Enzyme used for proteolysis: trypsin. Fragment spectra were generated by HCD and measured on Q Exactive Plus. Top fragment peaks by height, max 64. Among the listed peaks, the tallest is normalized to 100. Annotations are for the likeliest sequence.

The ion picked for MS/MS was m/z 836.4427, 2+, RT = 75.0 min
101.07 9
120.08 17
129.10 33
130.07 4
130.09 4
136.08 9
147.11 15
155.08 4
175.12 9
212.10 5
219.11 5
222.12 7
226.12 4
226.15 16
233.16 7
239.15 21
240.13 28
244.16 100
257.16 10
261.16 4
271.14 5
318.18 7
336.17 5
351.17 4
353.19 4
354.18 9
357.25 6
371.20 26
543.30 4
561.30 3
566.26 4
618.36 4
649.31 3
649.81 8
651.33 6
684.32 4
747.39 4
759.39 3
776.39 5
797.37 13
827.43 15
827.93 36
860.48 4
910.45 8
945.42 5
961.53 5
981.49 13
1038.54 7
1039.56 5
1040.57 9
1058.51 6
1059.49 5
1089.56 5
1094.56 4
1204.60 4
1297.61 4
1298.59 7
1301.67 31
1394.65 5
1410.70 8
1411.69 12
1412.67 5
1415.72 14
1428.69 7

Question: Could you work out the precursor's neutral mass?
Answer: The neutral mass is 1670.871 Da, from (m/z − 1.00728) × 2.

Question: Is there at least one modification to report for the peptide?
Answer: Modifications to report: none.

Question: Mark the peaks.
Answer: a1+ = 101.07, immonium F = 120.08, y1-H2O+ = 129.10, y1-NH3+ = 130.09, y1+ = 147.11, NP internal = 212.10, y2-H2O+ = 226.15, FI-CO internal = 233.16, b2-H2O+ = 239.15, b2-NH3+ = 240.13, y2+ = 244.16, b2+ = 257.16, FI internal = 261.16, b3-H2O+ = 353.19, b3-NH3+ = 354.18, y3+ = 357.25, b3+ = 371.20, b5-NH3+ = 566.26, y5+ = 618.36, b11-H2O++ = 649.31, b11-NH3++ = 649.81, y11++ = 651.33, PDQTLE internal = 684.32, y6+ = 747.39, p-H2O++ = 827.43, p-NH3++ = 827.93, y7+ = 860.48, y8+ = 961.53, y10+ = 1204.60, b11-H2O+ = 1297.61, b11-NH3+ = 1298.59, y11+ = 1301.67, b12-H2O+ = 1410.70, b12-NH3+ = 1411.69, y12+ = 1415.72, b12+ = 1428.69

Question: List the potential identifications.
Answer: QKNPDQTLENFIPK
Estimated probability: 0.99

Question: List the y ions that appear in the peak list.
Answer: y1, y2, y3, y5, y6, y7, y8, y10, y11 and y12.